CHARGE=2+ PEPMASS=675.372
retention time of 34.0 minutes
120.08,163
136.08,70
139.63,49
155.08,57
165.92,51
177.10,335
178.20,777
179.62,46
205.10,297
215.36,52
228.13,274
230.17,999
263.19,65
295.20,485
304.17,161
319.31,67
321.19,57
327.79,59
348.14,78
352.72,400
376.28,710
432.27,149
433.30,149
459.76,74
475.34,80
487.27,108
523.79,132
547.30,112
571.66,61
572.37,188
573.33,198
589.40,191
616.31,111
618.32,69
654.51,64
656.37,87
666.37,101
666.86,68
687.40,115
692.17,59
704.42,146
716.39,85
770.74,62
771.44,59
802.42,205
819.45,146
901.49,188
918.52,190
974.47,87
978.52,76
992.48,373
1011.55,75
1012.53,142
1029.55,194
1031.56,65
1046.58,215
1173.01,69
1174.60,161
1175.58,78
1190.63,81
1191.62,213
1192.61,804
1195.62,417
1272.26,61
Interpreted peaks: 376.28 (y1 +K(+229.16)), 589.40 (y3 +GR), 704.42 (y4 +D), 819.45 (y5 +D), 918.52 (y6 +V), 459.76 (y6^2), 1046.58 (y7 +Q), 523.79 (y7^2), 573.33 (y8^2 +V), 205.10 (b2 +GF), 304.17 (b3 +V), 974.47 (b9), 572.37 (y3-NH3), 687.40 (y4-NH3), 802.42 (y5-NH3), 901.49 (y6-NH3), 1029.55 (y7-NH3), 177.10 (a2), 666.37 (parent-H2O^2), 666.86 (parent-NH3^2), 120.08 (immonium F), 230.17 (whole tag)
ID: GFVQVDDGRK(+229.16), 99%
Theoretical neutral mass: 1348.7302 Da
Intensity explained: 44%
Cleavages seen: 7 of 9
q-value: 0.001
Protein: Arginine--tRNA ligase, cytoplasmic (Rars1, Q9D0I9)
Protein positions: 353-362
Organism: Mus musculus
Observed mass: 1348.729 Da
Residues whose order the peaks leave open: G1-F2, G8-R9

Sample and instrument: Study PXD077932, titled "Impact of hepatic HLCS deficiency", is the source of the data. The specimen is from Mus musculus. Conditions of this sample: run type: fraction series; material: liver; genotype: Hlcs floxed; time: 24 h fasted; tmt mix: eGFP-injected control and iCre-injected Hlcs liver knockout; fraction: 24. Cleaved with trypsin. Instrument = Orbitrap Fusion Lumos; fragmentation = HCD.